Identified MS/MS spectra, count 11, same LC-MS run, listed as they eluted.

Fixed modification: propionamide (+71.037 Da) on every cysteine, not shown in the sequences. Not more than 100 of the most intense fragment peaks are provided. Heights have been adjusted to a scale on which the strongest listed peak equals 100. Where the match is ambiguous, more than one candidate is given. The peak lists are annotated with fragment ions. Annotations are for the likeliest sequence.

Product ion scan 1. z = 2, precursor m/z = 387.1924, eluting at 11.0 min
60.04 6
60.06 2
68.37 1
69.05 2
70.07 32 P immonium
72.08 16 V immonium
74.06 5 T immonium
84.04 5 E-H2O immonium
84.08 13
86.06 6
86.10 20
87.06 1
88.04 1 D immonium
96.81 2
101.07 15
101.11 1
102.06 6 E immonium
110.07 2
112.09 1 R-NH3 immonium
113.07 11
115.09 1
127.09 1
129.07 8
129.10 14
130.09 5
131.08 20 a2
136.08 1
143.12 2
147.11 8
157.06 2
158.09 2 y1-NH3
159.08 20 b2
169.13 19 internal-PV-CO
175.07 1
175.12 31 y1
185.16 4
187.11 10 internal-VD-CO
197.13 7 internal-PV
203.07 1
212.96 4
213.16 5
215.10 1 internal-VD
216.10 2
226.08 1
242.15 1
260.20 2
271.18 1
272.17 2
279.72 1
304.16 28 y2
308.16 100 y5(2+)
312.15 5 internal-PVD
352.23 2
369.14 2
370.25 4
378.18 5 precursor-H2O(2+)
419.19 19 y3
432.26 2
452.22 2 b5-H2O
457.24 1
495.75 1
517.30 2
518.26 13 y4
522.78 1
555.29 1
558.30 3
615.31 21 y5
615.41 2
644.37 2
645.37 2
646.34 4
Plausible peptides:
1. GTPVDER, 0.95
Chemical formula: C31H52N10O13; Monoisotopic mass: 772.3715 Da; Precursor mass error: -1.7 ppm; Backbone bonds with an ion: 5 of 6

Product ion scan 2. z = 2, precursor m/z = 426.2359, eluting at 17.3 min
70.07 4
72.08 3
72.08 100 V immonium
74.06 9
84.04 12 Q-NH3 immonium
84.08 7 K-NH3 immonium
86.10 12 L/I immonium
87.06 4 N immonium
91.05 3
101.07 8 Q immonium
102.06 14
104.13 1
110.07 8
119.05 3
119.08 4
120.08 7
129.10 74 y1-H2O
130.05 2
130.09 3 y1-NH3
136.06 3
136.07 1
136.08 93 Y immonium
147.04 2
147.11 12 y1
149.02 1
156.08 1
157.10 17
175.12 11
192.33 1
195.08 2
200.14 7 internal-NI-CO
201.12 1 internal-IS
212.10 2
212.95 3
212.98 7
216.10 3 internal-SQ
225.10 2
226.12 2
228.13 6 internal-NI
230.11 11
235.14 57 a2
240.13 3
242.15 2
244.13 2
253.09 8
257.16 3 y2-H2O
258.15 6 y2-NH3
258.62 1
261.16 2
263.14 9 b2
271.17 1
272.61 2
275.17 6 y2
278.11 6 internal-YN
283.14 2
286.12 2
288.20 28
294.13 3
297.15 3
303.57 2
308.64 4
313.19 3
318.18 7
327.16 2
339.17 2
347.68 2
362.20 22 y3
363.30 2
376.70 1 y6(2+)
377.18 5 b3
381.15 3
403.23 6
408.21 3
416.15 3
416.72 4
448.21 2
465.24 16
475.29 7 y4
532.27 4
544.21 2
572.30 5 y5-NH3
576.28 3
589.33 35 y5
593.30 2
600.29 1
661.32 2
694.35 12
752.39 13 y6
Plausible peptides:
1. VYNISQK, 0.99
Chemical formula: C38H62N10O12; Monoisotopic mass: 850.4549 Da; Precursor mass error: +2.8 ppm; Backbone bonds with an ion: 6 of 6
Probable co-eluting peptide: YDHQAEEDLR (3+, m/z 425.86): 175.12: y1 | 288.20: y2 | 403.23: y3 | 416.15: b3 | 532.27: y4 | 544.21: b4 | 661.32: y5

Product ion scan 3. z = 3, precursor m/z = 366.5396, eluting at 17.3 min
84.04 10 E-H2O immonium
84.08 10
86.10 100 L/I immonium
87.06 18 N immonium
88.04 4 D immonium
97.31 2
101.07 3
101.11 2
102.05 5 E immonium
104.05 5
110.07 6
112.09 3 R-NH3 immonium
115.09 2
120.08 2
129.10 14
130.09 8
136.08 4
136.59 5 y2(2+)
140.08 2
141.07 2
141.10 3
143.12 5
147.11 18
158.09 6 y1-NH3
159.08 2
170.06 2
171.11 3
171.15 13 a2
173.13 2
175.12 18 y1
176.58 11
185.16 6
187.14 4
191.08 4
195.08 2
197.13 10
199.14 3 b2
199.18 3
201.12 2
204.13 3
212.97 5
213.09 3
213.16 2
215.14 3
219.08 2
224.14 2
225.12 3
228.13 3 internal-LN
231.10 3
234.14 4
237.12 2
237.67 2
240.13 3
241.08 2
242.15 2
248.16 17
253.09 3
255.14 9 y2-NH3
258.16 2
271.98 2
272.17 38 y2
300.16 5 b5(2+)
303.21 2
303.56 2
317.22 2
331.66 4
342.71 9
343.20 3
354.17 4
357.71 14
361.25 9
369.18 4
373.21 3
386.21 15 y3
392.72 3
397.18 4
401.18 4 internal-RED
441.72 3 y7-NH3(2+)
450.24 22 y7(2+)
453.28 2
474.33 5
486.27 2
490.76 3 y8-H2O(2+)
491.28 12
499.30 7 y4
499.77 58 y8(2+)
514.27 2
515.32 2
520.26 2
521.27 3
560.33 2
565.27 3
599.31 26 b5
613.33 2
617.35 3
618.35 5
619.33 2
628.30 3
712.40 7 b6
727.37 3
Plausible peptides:
1. VVREDLNPR, 0.99
Chemical formula: C46H80N16O15; Monoisotopic mass: 1096.5989 Da; Precursor mass error: -1.8 ppm; Backbone bonds with an ion: 6 of 8

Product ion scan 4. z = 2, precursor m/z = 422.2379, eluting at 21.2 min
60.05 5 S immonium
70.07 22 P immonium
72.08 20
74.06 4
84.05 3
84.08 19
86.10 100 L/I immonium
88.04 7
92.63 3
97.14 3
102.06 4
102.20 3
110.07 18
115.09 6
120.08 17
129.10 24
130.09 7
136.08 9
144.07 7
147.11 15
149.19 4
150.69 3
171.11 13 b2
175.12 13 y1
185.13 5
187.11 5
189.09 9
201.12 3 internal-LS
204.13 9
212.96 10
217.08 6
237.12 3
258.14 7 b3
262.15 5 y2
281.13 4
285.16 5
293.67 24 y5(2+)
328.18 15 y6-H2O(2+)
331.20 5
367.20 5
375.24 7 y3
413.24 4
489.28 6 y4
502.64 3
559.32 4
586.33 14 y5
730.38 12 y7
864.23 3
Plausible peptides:
1. LGSPNLSR, 0.99
Chemical formula: C35H62N12O12; Monoisotopic mass: 842.4610 Da; Precursor mass error: +0.3 ppm; Backbone bonds with an ion: 7 of 7

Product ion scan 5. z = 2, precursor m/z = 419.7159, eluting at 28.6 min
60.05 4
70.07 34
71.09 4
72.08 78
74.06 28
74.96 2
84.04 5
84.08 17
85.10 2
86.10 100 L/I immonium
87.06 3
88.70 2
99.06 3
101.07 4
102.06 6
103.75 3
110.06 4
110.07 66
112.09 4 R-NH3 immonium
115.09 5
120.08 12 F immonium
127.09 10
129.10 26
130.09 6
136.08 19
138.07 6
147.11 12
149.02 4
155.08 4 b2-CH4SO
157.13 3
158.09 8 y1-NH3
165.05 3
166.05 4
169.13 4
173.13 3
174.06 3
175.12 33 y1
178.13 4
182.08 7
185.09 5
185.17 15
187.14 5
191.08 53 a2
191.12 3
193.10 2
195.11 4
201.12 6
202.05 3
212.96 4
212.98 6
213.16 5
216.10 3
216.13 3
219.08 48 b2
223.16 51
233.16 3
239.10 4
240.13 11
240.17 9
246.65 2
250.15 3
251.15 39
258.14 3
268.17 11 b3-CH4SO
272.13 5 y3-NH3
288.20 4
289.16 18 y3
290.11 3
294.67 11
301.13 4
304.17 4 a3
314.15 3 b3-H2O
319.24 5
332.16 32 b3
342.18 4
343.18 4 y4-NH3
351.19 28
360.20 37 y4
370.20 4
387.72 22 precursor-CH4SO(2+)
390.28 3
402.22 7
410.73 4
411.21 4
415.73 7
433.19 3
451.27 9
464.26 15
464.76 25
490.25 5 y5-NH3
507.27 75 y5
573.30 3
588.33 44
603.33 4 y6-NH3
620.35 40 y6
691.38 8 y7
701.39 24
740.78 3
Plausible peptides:
1. M[+15.9949]ALFAGGR, 0.99
Chemical formula: C36H59N11O10S; Monoisotopic mass: 837.4167 Da; Precursor mass error: +0.6 ppm; Backbone bonds with an ion: 6 of 7

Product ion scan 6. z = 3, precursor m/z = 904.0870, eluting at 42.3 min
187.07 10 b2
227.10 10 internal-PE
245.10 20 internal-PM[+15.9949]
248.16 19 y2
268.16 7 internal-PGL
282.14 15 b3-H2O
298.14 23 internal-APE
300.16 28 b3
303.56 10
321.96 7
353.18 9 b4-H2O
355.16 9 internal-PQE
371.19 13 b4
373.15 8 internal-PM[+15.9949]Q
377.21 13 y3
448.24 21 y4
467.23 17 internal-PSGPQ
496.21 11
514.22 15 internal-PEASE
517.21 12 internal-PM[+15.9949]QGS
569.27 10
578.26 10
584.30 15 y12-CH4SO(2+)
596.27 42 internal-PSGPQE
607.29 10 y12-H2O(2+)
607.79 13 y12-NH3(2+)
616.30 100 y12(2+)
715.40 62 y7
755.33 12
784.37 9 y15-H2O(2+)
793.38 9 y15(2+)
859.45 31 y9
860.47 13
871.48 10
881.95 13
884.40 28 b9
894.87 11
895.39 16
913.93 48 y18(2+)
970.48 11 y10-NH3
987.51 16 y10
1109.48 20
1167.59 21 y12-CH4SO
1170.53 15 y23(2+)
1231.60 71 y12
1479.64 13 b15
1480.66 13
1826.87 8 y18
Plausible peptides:
1. EGLAPEASEPSGPQEPM[+15.9949]QGSPGLAETK, 0.90
Chemical formula: C113H180N30O45S; Monoisotopic mass: 2709.2440 Da; Precursor mass error: -1.8 ppm; Backbone bonds with an ion: 12 of 26

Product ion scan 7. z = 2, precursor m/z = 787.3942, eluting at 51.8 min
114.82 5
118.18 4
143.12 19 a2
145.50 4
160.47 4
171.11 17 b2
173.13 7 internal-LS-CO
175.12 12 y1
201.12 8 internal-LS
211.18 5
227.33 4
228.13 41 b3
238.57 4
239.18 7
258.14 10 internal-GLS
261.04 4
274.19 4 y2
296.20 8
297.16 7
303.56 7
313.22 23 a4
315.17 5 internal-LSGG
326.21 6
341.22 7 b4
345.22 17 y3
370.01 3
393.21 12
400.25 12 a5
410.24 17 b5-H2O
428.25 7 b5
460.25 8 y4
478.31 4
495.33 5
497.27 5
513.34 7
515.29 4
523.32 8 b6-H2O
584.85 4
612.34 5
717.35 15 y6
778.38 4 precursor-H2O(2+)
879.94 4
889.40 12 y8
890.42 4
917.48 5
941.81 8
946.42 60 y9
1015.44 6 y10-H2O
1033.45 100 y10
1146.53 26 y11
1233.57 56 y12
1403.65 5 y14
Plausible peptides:
1. GLGLSLSGGDQEDAVR, 0.99
Chemical formula: C64H108N20O26; Monoisotopic mass: 1572.7744 Da; Precursor mass error: -0.3 ppm; Backbone bonds with an ion: 12 of 15

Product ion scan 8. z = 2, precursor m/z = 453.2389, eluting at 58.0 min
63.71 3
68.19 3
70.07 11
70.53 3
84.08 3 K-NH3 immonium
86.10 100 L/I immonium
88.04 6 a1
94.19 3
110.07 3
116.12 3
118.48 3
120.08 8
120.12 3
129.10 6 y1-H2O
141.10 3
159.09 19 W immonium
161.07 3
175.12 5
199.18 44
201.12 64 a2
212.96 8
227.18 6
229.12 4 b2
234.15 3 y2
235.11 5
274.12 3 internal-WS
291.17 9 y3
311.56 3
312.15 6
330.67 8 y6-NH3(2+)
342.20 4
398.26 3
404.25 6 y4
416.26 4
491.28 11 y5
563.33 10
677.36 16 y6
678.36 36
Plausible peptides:
1. DLWSLGSK, 0.99
Chemical formula: C41H64N10O13; Monoisotopic mass: 904.4654 Da; Precursor mass error: -2.4 ppm; Backbone bonds with an ion: 5 of 7
Probable co-eluting peptide: ILDFGLAR (2+, m/z 452.77): 175.12: y1 | 227.18: b2 | 342.20: b3 | 416.26: y4 | 563.33: y5 | 678.36: y6

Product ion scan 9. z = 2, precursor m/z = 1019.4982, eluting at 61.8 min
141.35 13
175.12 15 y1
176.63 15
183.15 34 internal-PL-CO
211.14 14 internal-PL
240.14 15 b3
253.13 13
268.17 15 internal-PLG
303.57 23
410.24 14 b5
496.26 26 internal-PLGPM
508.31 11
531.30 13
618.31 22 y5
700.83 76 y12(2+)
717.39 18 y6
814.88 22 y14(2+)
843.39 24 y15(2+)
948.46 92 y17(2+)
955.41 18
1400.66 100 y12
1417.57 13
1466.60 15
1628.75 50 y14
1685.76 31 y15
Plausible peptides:
1. AAPLGPMPNEDIDVSNLER, 0.90
Chemical formula: C86H140N24O31S; Monoisotopic mass: 2036.9837 Da; Precursor mass error: -0.9 ppm; Backbone bonds with an ion: 8 of 18

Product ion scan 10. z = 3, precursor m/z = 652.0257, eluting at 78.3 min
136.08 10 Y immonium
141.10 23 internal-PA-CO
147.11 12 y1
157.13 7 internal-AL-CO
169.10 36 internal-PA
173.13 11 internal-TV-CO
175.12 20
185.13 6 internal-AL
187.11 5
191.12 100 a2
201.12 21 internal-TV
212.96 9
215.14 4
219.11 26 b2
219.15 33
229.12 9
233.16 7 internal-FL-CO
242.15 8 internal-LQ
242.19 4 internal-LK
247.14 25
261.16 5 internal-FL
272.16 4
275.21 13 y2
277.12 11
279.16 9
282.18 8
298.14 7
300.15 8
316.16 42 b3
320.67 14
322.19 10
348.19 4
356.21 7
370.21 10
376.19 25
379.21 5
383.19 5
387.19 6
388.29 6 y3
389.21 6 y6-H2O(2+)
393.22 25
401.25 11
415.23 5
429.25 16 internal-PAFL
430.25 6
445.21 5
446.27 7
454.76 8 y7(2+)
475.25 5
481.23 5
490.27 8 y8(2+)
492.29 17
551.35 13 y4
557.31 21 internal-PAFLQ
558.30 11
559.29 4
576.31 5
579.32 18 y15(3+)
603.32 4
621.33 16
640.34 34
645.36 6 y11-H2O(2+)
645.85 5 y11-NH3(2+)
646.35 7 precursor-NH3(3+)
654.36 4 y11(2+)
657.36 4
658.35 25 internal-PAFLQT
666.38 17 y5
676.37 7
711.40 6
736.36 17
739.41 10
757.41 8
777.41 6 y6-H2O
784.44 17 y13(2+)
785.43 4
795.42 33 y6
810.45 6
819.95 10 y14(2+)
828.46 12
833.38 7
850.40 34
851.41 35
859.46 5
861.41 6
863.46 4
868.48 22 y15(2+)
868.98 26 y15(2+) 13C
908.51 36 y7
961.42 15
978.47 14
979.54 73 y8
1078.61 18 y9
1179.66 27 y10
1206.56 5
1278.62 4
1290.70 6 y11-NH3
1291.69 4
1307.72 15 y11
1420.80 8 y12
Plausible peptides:
1. AFPAFLQTVALEDYLKK, 0.99
Chemical formula: C94H144N20O25; Monoisotopic mass: 1953.0612 Da; Precursor mass error: -3.0 ppm; Backbone bonds with an ion: 15 of 16
Probable co-eluting peptide: VFEVSLADLQNDEVAFR (3+, m/z 651.33): 175.12: y1 | 247.14: b2 | 322.19: y2 | 376.19: b3 | 393.22: y3 | 475.25: b4 | 492.29: y4 | 621.33: y5 | 736.36: y6 | 850.40: y7

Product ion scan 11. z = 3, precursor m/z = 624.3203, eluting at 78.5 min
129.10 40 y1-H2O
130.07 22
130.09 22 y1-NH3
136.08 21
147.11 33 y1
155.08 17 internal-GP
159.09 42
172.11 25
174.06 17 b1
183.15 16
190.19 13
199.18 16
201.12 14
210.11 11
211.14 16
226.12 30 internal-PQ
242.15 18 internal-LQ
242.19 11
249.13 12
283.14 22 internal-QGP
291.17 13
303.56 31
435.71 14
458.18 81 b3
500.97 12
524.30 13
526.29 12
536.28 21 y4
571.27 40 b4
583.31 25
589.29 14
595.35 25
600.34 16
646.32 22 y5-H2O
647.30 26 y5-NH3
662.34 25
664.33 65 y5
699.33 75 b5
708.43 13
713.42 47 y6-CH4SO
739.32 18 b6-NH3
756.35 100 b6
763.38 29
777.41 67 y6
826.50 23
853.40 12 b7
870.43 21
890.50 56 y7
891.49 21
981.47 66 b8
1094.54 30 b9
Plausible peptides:
1. [+42.0106]-MFHLQGPQLLQM[+15.9949]LEK, 0.99
Chemical formula: C84H135N21O23S2; Monoisotopic mass: 1869.9481 Da; Precursor mass error: -4.8 ppm; Backbone bonds with an ion: 11 of 14

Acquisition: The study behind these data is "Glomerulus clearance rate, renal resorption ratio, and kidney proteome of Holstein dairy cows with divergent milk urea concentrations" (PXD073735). Taxonomy: Bos taurus. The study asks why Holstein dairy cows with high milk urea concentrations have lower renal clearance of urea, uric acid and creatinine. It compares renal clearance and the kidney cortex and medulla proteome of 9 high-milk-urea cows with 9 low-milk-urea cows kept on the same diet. The sample: strain: German Holstein; material: kidney cortex and medulla; medium: total mixed ration, 15% crude protein. The protease here was trypsin. Instrument of acquisition: Q Exactive HF.